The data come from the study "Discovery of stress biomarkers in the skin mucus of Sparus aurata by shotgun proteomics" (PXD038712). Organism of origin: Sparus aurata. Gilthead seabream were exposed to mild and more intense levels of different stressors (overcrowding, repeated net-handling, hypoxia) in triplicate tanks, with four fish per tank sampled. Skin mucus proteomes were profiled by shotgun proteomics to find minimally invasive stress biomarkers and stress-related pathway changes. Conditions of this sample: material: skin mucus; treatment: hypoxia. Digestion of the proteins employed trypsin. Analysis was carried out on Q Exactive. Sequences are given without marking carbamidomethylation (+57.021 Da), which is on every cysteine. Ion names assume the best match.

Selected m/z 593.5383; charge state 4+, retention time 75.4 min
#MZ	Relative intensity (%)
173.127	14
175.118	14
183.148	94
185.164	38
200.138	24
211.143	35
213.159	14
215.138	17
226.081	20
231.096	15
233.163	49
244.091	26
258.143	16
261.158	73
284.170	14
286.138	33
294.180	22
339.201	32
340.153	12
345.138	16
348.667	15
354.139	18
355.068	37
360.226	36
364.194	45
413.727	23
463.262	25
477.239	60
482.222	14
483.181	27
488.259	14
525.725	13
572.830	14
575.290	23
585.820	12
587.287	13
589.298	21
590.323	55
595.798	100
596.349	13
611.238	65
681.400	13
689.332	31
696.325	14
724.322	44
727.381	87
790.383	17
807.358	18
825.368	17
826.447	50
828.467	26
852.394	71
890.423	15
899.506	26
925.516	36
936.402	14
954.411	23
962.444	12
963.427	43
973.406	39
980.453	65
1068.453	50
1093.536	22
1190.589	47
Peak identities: 595.798 [y10++], 852.394 [y7+], 980.453 [y8+], 611.238 [b5+], 1068.453 [b9+], 1190.589 [y10+], 724.322 [b6+], 963.427 [y8-NH3+], 339.201 [int(PIQ)], 689.332 [y6+], 483.181 [b4+], 954.411 [b8+], 575.290 [y5+], 1093.536 [y9+], 294.180 [y2+], 807.358 [b7-H2O+], 354.139 [b3+], 825.368 [b7+], 345.138 [int(TEN)], 488.259 [y4+], 696.325 [a6+], 482.222 [y8-NH3++], 936.402 [b8-H2O+], 587.287 [y10-NH3++], 525.725 [b9-H2O++], 962.444 [y8-H2O+]
Proposed sequence: SEHEQLTENIPIQYNSGHFK
Estimated probability: 99%
Next best: none found
Molecular formula: C104H155N29O35 | Theoretical neutral mass: 2370.1240 Da | Share of listed intensity explained: 41% | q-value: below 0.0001 | Species: Sparus aurata